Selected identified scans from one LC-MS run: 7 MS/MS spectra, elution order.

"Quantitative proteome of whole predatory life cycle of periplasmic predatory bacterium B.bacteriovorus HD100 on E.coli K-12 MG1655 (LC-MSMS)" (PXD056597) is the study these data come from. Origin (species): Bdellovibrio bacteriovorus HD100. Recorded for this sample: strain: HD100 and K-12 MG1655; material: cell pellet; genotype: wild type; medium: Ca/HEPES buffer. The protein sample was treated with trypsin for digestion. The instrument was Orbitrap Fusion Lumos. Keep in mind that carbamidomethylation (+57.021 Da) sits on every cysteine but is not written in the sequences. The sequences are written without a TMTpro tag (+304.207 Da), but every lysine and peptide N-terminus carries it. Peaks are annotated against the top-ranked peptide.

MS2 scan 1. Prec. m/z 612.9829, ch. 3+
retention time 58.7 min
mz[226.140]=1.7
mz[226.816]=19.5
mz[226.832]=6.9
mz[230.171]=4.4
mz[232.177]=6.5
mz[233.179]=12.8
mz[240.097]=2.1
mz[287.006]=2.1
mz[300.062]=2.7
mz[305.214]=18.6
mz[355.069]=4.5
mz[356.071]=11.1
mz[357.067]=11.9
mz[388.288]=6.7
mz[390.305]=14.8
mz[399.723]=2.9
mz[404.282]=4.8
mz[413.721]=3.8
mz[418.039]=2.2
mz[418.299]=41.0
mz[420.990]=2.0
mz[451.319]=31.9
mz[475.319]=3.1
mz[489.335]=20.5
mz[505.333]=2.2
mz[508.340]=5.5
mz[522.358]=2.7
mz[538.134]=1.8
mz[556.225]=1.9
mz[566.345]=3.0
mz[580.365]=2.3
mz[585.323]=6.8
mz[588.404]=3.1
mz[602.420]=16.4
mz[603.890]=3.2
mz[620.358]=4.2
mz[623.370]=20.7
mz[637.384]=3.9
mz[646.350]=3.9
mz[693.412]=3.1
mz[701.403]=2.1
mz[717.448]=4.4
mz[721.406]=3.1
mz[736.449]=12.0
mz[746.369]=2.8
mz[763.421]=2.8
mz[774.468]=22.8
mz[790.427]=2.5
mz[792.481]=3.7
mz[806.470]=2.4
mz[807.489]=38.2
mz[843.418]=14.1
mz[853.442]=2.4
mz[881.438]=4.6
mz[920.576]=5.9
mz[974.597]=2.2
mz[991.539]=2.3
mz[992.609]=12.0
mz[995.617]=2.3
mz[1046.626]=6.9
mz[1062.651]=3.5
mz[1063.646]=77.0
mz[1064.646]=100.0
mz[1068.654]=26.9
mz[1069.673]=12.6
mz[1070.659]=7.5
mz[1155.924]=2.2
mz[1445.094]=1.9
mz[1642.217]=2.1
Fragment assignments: intact tag 305.214 | b1 404.282 | b2 505.333 | b3 620.358 | a4 693.412 | b4 721.406 | y6 746.369 | y7 843.418 | a5 853.442 | b5 881.438
Best match: VTDTCIPEEEAIR (90%)
Modifications: only the fixed ones
Chemical formula: C71[13C]7H130N18[15N]2O28S
Intensity explained: 8%
Bond coverage: 7 of 12

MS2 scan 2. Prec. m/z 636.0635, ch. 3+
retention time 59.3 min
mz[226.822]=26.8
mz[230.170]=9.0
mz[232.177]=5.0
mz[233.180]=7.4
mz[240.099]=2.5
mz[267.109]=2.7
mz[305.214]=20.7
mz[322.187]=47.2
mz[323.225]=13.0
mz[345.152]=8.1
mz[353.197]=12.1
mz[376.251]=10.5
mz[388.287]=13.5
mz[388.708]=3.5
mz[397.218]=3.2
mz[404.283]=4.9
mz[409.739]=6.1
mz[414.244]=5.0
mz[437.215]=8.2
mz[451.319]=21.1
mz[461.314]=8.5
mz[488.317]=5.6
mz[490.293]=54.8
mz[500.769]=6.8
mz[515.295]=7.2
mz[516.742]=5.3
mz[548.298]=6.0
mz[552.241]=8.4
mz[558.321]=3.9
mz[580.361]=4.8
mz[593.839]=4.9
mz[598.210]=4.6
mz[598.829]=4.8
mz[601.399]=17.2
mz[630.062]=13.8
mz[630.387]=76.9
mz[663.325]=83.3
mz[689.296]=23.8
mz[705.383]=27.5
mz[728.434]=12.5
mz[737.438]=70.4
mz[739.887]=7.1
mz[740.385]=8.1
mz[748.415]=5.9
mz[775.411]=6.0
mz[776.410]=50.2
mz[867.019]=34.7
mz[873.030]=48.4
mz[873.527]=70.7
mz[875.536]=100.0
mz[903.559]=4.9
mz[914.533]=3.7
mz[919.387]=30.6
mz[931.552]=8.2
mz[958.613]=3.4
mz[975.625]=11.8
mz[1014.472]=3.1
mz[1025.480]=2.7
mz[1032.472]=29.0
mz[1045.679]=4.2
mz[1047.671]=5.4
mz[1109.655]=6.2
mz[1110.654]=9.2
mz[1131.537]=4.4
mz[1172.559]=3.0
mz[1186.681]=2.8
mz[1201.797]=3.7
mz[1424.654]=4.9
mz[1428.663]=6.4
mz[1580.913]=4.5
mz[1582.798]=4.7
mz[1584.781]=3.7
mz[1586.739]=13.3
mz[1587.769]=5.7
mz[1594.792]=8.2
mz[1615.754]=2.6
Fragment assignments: intact tag 305.214 | b3^2 353.197 | b4^2 409.739 | y1 451.319 | b1 461.314 | y6^2 488.317 | b7^2 558.321 | b8^2 593.839 | y8^2 601.399 | precursor-18^3 630.062 | precursor-17^3 630.387 | b3 705.383 | b10^2 728.434 | a5 903.559 | b5-17 914.533 | b5 931.552 | y6 975.625 | b8 1186.681 | y8 1201.797
Best match: REDLIPSALRK (99%)
Modifications: only the fixed ones
Chemical formula: C72[13C]14H150N20[15N]4O23
Intensity explained: 22%
Bond coverage: 7 of 10
Likely also present: GGEDLVLTEHDDFR [z=3] - y2 322.187 | y3 437.215 | b3 548.298 | y4 552.241 | b4 663.325 | y5 689.296 | b5 776.410 | y7 919.387 | y8 1032.472 | y9 1131.537

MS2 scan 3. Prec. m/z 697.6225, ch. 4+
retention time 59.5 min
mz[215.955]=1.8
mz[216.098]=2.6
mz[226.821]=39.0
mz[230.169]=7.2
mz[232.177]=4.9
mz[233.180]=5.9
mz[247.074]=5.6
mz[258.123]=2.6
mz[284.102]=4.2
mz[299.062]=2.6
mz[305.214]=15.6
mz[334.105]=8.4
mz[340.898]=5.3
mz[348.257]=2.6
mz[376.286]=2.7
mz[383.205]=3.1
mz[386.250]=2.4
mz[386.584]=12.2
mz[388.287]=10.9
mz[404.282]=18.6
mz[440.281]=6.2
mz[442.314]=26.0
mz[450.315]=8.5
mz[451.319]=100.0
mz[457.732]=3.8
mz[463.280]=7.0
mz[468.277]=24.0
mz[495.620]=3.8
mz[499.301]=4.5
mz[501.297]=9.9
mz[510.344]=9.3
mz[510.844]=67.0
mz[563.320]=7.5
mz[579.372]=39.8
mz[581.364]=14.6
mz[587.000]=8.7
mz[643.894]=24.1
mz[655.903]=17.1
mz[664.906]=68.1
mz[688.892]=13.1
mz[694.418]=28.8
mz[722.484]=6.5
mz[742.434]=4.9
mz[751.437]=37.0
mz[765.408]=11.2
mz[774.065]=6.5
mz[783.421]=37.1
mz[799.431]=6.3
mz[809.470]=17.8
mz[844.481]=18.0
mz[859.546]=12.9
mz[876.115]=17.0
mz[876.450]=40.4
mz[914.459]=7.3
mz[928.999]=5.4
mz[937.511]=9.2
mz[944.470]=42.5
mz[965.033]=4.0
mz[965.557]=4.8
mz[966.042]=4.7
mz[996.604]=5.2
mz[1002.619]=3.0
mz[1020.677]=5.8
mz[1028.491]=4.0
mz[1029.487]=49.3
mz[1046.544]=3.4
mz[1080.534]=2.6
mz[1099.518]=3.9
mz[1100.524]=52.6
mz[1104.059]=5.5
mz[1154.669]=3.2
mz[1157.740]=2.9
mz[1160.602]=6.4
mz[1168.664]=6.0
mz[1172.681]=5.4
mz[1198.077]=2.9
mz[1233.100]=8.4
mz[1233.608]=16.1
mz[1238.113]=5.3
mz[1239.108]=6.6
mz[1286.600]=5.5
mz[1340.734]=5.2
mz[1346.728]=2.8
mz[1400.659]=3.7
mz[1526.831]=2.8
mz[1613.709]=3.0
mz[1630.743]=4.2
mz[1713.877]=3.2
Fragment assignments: internal NT 216.098 | internal MD 247.074 | internal AW 258.123 | intact tag 305.214 | internal DSM 334.105 | y3^3 340.898 | y4^3 386.584 | a1 440.281 | y2^2 442.314 | y1 451.319 | y6^3 463.280 | b1 468.277 | y7^3 501.297 | y3^2 510.844 | y8^3 563.320 | y4^2 579.372 | b2 581.364 | y9^3 587.000 | y5^2 643.894 | y6^2 694.418 | y7-18^2 742.434 | y7^2 751.437 | b4-18 765.408 | y14^3 774.065 | b4 783.421 | y8^2 844.481 | b5 914.459 | y10-17^2 928.999 | y10^2 937.511 | y3 1020.677 | b6 1029.487 | y12^2 1046.544 | b7 1100.524 | y13^2 1104.059 | y4 1157.740 | y14^2 1160.602 | b8 1286.600 | b11-17 1613.709 | b11 1630.743
Best match: YLDSMDAWNTEHHKK (99%)
Modifications: only the fixed ones
Chemical formula: C106[13C]21H194N26[15N]6O35S
Intensity explained: 59%
Bond coverage: 14 of 14

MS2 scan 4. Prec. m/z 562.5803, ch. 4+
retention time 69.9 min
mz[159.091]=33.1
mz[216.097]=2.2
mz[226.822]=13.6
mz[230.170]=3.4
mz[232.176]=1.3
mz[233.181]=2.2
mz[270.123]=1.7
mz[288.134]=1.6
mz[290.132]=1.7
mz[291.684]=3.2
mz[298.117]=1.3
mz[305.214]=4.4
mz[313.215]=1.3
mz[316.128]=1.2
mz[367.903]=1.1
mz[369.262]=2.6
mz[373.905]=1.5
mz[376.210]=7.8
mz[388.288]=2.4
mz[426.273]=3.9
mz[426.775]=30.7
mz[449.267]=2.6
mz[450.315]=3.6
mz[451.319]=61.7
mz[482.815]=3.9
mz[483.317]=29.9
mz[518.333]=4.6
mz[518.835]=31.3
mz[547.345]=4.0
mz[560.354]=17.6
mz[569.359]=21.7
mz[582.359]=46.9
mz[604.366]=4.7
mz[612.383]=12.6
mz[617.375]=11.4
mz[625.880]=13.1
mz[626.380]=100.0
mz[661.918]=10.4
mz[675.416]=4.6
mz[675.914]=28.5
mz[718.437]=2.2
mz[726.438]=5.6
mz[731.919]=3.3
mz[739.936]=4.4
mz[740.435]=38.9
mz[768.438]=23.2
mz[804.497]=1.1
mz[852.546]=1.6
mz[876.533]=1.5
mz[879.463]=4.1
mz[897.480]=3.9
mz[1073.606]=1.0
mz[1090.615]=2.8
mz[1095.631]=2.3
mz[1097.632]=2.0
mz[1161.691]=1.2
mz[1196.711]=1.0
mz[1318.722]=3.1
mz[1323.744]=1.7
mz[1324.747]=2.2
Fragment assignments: W immonium 159.091 | internal TN 216.097 | internal EW-28 288.134 | y2^2 291.684 | internal EW-18 298.117 | intact tag 305.214 | internal EW 316.128 | b1^2 369.262 | y3-17^2 376.210 | b2^2 426.775 | y1 451.319 | b3^2 483.317 | b4^2 518.835 | b5-18^2 560.354 | b5^2 569.359 | y2 582.359 | b6-18^2 617.375 | b6^2 626.380 | b7^2 675.914 | b8-17^2 731.919 | b8^2 740.435 | y3 768.438 | b2 852.546 | y4-18 879.463 | y4 897.480
Best match: KDIATNVEWMK (99%)
Modifications: only the fixed ones
Chemical formula: C83[13C]21H170N18[15N]6O27S
Intensity explained: 80%
Bond coverage: 10 of 10

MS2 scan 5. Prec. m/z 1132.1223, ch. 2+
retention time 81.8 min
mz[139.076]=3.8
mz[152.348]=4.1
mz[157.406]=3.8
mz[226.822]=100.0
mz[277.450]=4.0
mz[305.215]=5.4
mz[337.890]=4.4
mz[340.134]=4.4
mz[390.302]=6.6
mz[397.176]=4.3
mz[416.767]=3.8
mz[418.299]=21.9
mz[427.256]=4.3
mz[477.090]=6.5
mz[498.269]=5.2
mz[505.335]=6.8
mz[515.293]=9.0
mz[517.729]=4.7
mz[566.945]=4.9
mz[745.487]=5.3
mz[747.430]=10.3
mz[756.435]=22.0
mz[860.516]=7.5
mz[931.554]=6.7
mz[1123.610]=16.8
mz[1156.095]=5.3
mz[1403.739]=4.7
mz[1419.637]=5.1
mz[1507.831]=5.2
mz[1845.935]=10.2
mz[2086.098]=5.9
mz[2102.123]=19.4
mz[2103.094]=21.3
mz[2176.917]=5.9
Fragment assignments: intact tag 305.215 | a1 390.302 | b1 418.299 | y5-17 498.269 | b2 505.335 | y5 515.293 | b4 747.430 | y7 756.435 | b5 860.516 | b6 931.554 | precursor-17^2 1123.610 | y13 1403.739 | y17 1845.935
Best match: ISQNLANFTVDQLPVGSR (90%)
Modifications: only the fixed ones
Chemical formula: C93[13C]7H164N26[15N]2O31
Intensity explained: 37%
Bond coverage: 7 of 17

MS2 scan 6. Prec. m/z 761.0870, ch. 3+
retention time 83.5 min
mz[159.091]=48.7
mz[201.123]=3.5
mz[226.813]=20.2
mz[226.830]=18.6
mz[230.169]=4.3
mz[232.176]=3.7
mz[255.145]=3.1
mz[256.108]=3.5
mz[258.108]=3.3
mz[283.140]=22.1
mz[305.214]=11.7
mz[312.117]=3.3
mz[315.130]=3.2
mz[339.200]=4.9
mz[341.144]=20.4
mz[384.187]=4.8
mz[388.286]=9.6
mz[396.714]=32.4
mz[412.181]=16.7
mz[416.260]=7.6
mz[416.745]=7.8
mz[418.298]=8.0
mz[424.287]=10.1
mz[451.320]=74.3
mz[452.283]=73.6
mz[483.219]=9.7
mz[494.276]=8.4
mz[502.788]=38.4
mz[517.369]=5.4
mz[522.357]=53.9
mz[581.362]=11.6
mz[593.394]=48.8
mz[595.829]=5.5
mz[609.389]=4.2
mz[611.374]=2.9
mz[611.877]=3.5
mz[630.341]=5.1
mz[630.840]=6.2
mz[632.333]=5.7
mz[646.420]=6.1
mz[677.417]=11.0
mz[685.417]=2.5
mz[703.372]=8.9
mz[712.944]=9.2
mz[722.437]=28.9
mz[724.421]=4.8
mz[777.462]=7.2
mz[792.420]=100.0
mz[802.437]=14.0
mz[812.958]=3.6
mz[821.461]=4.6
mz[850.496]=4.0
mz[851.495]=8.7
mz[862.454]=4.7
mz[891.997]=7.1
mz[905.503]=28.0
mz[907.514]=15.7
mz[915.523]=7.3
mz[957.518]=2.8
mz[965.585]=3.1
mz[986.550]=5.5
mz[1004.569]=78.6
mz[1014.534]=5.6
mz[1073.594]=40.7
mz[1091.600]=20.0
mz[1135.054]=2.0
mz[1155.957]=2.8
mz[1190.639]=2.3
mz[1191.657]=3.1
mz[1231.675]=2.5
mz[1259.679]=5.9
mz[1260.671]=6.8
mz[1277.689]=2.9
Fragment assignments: W immonium 159.091 | internal QE 258.108 | internal PGQ 283.140 | intact tag 305.214 | internal GQE 315.130 | internal PQD 341.144 | internal PGQE 412.181 | y5-18^2 416.745 | a1 424.287 | y1 451.320 | b1 452.283 | internal PGQEA 483.219 | y7-17^2 494.276 | y7^2 502.788 | y2 522.357 | y3 593.394 | y8^2 595.829 | y9-18^2 630.341 | y9-18^2 13C 630.840 | y4 722.437 | b4 792.420 | y5 850.496 | b5 905.503 | y6 907.514 | b6 1004.569 | b7-18 1073.594 | b7 1091.600 | y8 1190.639 | b8-18 1259.679 | b8 1277.689
Best match: FPQDIVSWPGQEAAK (99%)
Modifications: only the fixed ones
Chemical formula: C93[13C]14H163N21[15N]4O29
Intensity explained: 73%
Bond coverage: 12 of 14

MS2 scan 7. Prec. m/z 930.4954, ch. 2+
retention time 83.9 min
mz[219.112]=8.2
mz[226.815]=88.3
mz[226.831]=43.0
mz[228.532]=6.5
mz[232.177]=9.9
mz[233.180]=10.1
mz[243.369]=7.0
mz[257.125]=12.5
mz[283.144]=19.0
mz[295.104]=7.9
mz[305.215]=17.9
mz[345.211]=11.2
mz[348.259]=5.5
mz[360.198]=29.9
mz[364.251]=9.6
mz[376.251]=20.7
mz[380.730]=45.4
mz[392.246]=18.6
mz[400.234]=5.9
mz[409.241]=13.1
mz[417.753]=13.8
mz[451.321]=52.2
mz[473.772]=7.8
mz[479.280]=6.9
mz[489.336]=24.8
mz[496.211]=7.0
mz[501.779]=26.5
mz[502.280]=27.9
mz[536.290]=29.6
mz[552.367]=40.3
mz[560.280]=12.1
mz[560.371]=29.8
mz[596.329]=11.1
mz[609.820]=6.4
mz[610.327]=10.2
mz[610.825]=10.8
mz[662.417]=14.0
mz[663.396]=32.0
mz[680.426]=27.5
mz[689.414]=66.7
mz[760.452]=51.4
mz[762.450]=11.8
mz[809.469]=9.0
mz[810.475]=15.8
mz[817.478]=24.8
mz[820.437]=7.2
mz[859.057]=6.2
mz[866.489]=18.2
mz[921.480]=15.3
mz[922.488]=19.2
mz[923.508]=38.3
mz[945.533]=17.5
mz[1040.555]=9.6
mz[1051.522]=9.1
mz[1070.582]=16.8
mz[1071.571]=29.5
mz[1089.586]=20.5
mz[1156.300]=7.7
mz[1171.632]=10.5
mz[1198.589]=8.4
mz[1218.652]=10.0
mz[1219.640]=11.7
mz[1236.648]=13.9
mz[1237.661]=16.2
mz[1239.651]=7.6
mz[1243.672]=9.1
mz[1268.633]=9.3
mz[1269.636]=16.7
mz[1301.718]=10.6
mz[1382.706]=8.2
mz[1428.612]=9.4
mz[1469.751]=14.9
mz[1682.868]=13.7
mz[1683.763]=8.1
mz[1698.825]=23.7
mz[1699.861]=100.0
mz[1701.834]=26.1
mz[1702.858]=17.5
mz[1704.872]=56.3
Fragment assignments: intact tag 305.215 | y3 360.198 | a1 364.251 | b1 392.246 | b2 479.280 | y5 560.280 | b4 663.396 | b5 810.475 | y7 820.437 | y8 921.480 | b7 1040.555 | y11 1268.633
Best match: SSLAFETLFAEGQR (90%)
Modifications: only the fixed ones
Chemical formula: C77[13C]7H131N19[15N]2O26
Intensity explained: 12%
Bond coverage: 9 of 13